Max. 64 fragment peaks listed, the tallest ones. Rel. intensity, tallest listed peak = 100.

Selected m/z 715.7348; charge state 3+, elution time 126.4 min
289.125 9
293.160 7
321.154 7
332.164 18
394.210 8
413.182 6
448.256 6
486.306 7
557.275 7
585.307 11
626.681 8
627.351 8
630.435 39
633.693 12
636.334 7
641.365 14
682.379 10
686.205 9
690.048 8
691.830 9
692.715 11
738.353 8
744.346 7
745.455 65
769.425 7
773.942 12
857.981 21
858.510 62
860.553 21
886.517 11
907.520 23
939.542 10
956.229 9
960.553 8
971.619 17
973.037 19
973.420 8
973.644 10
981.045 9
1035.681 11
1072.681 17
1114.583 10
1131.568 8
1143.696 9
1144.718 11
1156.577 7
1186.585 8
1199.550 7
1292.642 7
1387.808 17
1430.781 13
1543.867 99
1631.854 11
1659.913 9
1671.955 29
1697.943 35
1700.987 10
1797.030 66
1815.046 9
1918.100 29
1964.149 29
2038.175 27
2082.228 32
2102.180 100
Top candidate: AIM(ox)VK(carb)GVDEATIIDILTKR
Assignment confidence: very likely, 90%
Elemental formula: C93H165N25O30S
Bond coverage: 9 of 18
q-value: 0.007
Source protein: Annexin A1 (ANXA1, P04083)
Position in protein: 54-72
Species: Homo sapiens
Observed mass: 2144.183 Da
Fragment assignments: y14 1543.867; y16-NH3 1797.030; y6 745.455; y5 630.435; y15-NH3 1697.943; y16++ 907.520; y15++ 857.981; b3 332.164; y9 1072.681; y8 971.619; b5-NH3 585.307; y10 1143.696; y17++ 981.045; b5-NH3++ 293.160; b11-H2O 1156.577

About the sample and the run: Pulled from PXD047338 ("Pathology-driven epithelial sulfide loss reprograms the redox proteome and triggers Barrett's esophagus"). Organism(s): Homo sapiens. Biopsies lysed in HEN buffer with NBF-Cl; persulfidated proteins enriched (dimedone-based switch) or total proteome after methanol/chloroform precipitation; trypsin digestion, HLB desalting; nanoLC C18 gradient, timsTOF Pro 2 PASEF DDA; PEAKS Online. Recorded for this sample: material: esophageal biopsy. The enzyme used for digestion was trypsin. Mass spectrometer used: timsTOF Pro 2.